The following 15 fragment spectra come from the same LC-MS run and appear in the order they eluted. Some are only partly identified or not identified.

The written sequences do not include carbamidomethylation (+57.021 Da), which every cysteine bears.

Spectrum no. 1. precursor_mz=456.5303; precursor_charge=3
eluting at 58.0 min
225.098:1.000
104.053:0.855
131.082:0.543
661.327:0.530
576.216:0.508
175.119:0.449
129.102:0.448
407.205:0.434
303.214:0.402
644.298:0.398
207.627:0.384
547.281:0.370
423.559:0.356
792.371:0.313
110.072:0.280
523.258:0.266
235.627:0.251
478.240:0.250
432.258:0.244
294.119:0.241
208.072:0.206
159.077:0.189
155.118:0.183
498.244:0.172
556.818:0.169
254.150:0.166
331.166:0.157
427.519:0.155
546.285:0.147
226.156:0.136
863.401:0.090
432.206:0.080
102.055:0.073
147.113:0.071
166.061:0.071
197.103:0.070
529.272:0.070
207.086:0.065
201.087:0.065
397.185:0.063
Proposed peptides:
1. SHS(ph)IAMNDEKR (prob. 0.99)
Intensity explained: 70%; Cleavages seen: 9 of 10
Peak assignments:
b2: 225.098
M immonium: 104.053
y5: 661.327
b5: 576.216
y1: 175.119
b4-98: 407.205
y2: 303.214
y5-17: 644.298
y3-18^2: 207.627
y4: 547.281
y6: 792.371
H immonium: 110.072
y9-98^2: 523.258
b5-98: 478.240
y3: 432.258
b3-98: 294.119
y5^2: 331.166
y10^3: 427.519
y7: 863.401
y7^2: 432.206
E immonium: 102.055
a2: 197.103
y4-18: 529.272
b2-18: 207.086

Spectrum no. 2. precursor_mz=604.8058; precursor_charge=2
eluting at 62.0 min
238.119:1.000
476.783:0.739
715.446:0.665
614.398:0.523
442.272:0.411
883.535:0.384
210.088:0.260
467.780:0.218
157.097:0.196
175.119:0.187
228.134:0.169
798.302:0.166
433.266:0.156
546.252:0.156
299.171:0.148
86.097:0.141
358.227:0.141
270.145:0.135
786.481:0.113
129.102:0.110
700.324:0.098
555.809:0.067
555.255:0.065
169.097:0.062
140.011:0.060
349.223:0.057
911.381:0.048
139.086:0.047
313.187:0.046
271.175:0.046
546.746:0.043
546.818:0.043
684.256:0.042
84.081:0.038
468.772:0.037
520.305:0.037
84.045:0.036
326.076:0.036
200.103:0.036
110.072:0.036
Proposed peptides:
1. ASS(ph)PATPTLKR (prob. 0.98)
Intensity explained: 54%; Cleavages seen: 5 of 10
Peak assignments:
y9-98^2: 476.783
y6: 715.446
y5: 614.398
y8^2: 442.272
y8: 883.535
y1: 175.119
y8-18^2: 433.266
L/I immonium: 86.097
y6^2: 358.227
int PAT: 270.145
y7: 786.481
int PA: 169.097
y6-18^2: 349.223
K-17 immonium: 84.081
b3: 326.076

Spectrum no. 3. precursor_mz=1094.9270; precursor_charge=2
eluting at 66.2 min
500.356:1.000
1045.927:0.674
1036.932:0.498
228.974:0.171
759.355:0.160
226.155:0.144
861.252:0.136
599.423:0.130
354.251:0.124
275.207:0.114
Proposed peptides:
1. (pyro)-QYDS(ph)DGDDDEEEEVPKKK (prob. 0.80)
2. (pyro)-QY(ph)DSDGDDDEEEEVPKKK (prob. 0.10)
These differ only in where the modification sits.
Peak assignments (best match):
y4: 500.356
prec-98^2: 1045.927
y13^2: 759.355
int PK: 226.155
b8-98: 861.252
y5: 599.423
int PKK: 354.251
y2: 275.207

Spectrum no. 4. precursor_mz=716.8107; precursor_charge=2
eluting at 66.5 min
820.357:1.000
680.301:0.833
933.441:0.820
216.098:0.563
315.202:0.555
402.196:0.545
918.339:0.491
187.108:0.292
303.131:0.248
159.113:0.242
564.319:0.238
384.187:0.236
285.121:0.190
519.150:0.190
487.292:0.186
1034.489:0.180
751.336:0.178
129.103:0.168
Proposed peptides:
1. VSNTIS(ph)APTS(ph)PAK (prob. 0.95)
Intensity explained: 91%; Cleavages seen: 6 of 12
Peak assignments:
y8-98: 820.357
y6: 680.301
y9-98: 933.441
int NT: 216.098
y3: 315.202
b4: 402.196
y8: 918.339
b2: 187.108
int SNT: 303.131
a2: 159.113
b4-18: 384.187
int SNT-18: 285.121
y10-98: 1034.489
y7: 751.336
y1-18: 129.103

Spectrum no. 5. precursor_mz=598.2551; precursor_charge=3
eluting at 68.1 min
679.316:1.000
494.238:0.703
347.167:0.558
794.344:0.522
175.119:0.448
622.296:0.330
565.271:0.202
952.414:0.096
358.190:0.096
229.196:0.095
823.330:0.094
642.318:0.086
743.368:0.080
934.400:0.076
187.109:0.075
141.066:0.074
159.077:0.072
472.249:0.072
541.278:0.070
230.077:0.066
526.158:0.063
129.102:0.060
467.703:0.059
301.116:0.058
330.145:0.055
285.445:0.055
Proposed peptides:
1. ISRDS(ph)TTGTDGGAFGDR (prob. 0.65)
2. IS(ph)RDSTTGTDGGAFGDR (prob. 0.15)
3. ISRDST(ph)TGTDGGAFGDR (prob. 0.10)
4. ISRDSTT(ph)GTDGGAFGDR (prob. 0.05)
These differ only in where the modification sits.
Peak assignments (best match):
y7: 679.316
y4: 494.238
y3: 347.167
y8: 794.344
y1: 175.119
y6: 622.296
y5: 565.271
y10: 952.414
b7-18: 823.330
b6-98: 642.318
b7-98: 743.368
y10-18: 934.400
int TG-18: 141.066
int TG: 159.077
b4: 472.249
b5-98: 541.278
int DGG: 230.077
y10-18^2: 467.703
int DGGA: 301.116
y3-17: 330.145

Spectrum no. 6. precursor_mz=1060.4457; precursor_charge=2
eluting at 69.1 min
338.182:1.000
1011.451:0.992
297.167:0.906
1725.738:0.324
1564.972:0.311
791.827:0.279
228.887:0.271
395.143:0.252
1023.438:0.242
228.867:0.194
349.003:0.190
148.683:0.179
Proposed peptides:
1. RGT(ph)PVNNYDGPQSSNDYR (prob. 0.60)
2. something else (prob. 0.40)
Peak assignments:
y2: 338.182
prec-98^2: 1011.451
b3-98: 297.167
y15: 1725.738
b3: 395.143
y9: 1023.438

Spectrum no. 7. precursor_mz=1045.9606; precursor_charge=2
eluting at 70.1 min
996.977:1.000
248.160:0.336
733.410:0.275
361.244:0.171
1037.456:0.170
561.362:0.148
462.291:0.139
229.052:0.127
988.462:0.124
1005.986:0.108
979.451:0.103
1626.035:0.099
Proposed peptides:
1. TSSGSLNKGDS(ph)EDGDVTLTK (prob. 0.25)
2. TS(ph)SGSLNKGDSEDGDVTLTK (prob. 0.20)
3. TSS(ph)GSLNKGDSEDGDVTLTK (prob. 0.20)
4. TSSGS(ph)LNKGDSEDGDVTLTK (prob. 0.15)
5. something else (prob. 0.20)
These differ only in where the modification sits.
Peak assignments (best match):
prec-98^2: 996.977
y2: 248.160
y7: 733.410
y3: 361.244
y5: 561.362
y4: 462.291

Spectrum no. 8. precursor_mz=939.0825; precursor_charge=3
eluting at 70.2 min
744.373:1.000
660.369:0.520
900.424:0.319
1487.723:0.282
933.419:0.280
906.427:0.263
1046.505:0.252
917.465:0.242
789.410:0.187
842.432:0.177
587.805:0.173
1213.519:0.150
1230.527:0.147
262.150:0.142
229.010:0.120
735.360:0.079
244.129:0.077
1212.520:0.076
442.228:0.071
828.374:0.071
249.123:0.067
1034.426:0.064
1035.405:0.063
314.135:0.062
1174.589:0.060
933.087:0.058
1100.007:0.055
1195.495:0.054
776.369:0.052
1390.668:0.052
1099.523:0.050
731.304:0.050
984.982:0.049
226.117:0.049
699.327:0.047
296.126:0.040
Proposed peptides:
1. EFDKNDSES(ph)PVPSEKEQEPTTVSR (prob. 0.70)
2. EFDKNDS(ph)ESPVPSEKEQEPTTVSR (prob. 0.20)
These differ only in where the modification sits.
Peak assignments (best match):
y13^2: 744.373
y6: 660.369
y13: 1487.723
prec-17^3: 933.419
prec-98^3: 906.427
y9: 1046.505
y8: 917.465
y7: 789.410
y15^2: 842.432
y10^2: 587.805
b11-98: 1230.527
y2: 262.150
y13-18^2: 735.360
int DK: 244.129
int PSEK: 442.228
a2: 249.123
b9-98: 1034.426
int PSE: 314.135
y10: 1174.589
prec-18^3: 933.087
y12: 1390.668
y20-98^2: 1099.523
b6-18: 731.304
y18-98^2: 984.982
int PSEKEQ: 699.327
int PSE-18: 296.126

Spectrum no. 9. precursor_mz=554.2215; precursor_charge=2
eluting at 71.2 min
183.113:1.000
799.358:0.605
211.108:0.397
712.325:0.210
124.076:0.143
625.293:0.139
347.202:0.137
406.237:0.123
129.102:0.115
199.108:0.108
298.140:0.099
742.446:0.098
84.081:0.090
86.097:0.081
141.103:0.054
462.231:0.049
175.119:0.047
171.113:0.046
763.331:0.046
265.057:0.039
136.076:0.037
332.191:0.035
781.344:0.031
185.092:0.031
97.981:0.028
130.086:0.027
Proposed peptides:
1. (ac)-S(ph)VSSYDTAR (prob. 0.99)
Intensity explained: 46%; Cleavages seen: 6 of 8
Peak assignments:
y7: 799.358
b2-98: 211.108
y6: 712.325
y5: 625.293
y3: 347.202
b3-98: 298.140
y4: 462.231
y1: 175.119
Y immonium: 136.076
y7-18: 781.344

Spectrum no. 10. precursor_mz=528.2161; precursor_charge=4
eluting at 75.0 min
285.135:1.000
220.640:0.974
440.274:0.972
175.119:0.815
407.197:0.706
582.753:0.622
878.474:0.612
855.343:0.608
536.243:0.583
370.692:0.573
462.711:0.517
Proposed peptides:
1. FHT(ph)LESDEEEEEDHKR (prob. 0.50)
2. FHTLES(ph)DEEEEEDHKR (prob. 0.40)
These differ only in where the modification sits.
Peak assignments (best match):
b2: 285.135
y3^2: 220.640
y3: 440.274
y1: 175.119
y6^2: 407.197
y8^2: 536.243
y7-18^2: 462.711

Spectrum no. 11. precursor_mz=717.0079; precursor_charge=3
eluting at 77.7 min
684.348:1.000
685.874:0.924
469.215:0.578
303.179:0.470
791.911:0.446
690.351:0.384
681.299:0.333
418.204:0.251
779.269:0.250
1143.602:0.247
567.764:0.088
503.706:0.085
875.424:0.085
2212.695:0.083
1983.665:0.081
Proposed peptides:
1. RENS(ph)PDARPTVIISDDAGR (prob. 0.90)
Intensity explained: 88%; Cleavages seen: 6 of 18
Peak assignments:
prec-98^3: 684.348
y13^2: 685.874
b4-98: 469.215
y3: 303.179
y15^2: 791.911
b6-98: 681.299
y4: 418.204
b6: 779.269
y11: 1143.602
b8^2: 503.706
y16^2: 875.424

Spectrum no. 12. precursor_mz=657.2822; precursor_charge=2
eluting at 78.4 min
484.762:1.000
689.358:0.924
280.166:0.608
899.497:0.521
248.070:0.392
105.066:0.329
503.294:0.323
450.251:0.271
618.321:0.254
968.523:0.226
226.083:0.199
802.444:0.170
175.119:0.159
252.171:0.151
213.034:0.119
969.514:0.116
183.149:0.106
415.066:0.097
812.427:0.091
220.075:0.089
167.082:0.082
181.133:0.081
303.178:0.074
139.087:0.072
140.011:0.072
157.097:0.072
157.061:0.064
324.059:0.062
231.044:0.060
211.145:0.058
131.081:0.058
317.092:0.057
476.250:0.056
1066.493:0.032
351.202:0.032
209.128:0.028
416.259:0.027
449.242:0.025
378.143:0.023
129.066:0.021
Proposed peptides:
1. SCS(ph)PIADSLQR (prob. 0.99)
Intensity explained: 67%; Cleavages seen: 9 of 10
Peak assignments:
y9-98^2: 484.762
y6: 689.358
y8: 899.497
b2: 248.070
y4: 503.294
y8^2: 450.251
y5: 618.321
y9-98: 968.523
y7: 802.444
y1: 175.119
int PI-28: 183.149
b3: 415.066
a2: 220.075
y2: 303.178
int PI: 211.145
b3-98: 317.092
y9: 1066.493
y3: 416.259
int S(ph)PI: 378.143

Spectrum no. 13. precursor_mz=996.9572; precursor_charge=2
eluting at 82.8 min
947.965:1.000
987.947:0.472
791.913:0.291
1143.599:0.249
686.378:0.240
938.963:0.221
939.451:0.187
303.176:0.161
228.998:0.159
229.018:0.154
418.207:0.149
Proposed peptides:
1. ENS(ph)PDARPTVIISDDAGR (prob. 0.60)
2. something else (prob. 0.40)
Peak assignments:
prec-98^2: 947.965
prec-18^2: 987.947
y15^2: 791.913
y11: 1143.599
y3: 303.176
y4: 418.207

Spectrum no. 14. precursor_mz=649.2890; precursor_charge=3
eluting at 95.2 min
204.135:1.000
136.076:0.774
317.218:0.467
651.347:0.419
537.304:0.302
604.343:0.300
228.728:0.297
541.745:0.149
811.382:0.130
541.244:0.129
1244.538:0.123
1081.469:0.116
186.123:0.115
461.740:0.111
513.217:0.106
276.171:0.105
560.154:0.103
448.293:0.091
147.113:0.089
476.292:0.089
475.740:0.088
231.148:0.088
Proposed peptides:
1. KFSIQYGS(ph)GSCNGYLGK (prob. 0.95)
Intensity explained: 86%; Cleavages seen: 9 of 16
Peak assignments:
y2: 204.135
Y immonium: 136.076
y3: 317.218
y6: 651.347
y5: 537.304
b5: 604.343
y11-98^2 13C: 541.745
y7: 811.382
y11-98^2: 541.244
y12-98: 1244.538
y11-98: 1081.469
y2-18: 186.123
b2: 276.171
a4: 448.293
y1: 147.113
b4: 476.292
b9-98^2: 475.740

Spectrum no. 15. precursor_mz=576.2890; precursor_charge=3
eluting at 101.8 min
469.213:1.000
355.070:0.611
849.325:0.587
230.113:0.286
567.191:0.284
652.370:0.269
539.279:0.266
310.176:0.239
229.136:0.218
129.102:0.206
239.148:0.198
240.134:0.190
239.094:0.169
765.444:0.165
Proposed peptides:
1. RDS(ph)QPANILLTQKY (prob. 0.90)
Intensity explained: 66%; Cleavages seen: 6 of 13
Peak assignments:
b4-98: 469.213
b7: 849.325
int TQ: 230.113
b4: 567.191
y5: 652.370
y4: 539.279
y2: 310.176
y6: 765.444

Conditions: Source organism: Caenorhabditis elegans. Conditions of this sample: material: whole animals, neuronal proteins labelled by TurboID; genotype: pkc-1(nj3) loss of function; pan-neuronal TurboID; time: young adult; extract: streptavidin-enriched proteins, phosphopeptides. Cleaved with trypsin. The fragmentation method was HCD, and the measurements were made on Q Exactive HF.